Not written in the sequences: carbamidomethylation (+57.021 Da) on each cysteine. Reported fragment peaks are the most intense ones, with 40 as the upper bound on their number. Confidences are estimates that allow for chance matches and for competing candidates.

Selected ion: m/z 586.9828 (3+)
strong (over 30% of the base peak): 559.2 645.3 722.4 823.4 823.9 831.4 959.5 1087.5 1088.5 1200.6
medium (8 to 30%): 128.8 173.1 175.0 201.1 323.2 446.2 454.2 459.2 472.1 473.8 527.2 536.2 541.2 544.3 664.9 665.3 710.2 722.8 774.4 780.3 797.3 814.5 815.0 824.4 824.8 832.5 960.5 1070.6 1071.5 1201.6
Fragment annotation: y(1) +R (175.0), y(4) +QLK (544.3), y(5) +T (645.3), y(5)²⁺ (323.2), y(6) +E (774.4), y(7) +G (831.4), y(8) +Q (959.5), y(9) +Q (1087.5), y(10) +L (1200.6), y(11)²⁺ +K (664.9), y(12)²⁺ +D (722.4), y(13)²⁺ +D (780.3), y(14)²⁺ +S (823.4), b(2) +IS (201.1), b(5) +DDK (559.2), y(4)-NH3 (527.2), b(5)-H2O (541.2), a(2) (173.1), y(14)-H2O²⁺ or y(7)-NH3 (814.5), y(7) isotope (832.5), y(8) isotope (960.5), y(9) isotope (1088.5), y(10) isotope (1201.6)
Best match: ISDDKLQQGETQLKR (99%)
Formula: C73H127N23O27; Theoretical neutral mass: 1757.9272 Da; Mass error: -0.3 ppm; Explained intensity: 67%; Bonds covered: 12 of 14; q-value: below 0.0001; Protein: Signal recognition particle protein (ffh, Q111T7); Position in protein: 358-372; Protein's organism: Trichodesmium erythraeum; Precursor neutral mass: 1757.927 Da

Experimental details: The specimen is from Trichodesmium erythraeum IMS101. The digest was prepared with trypsin. Acquisition instrument: Orbitrap Fusion. Fragment tolerance: 0.5 m/z.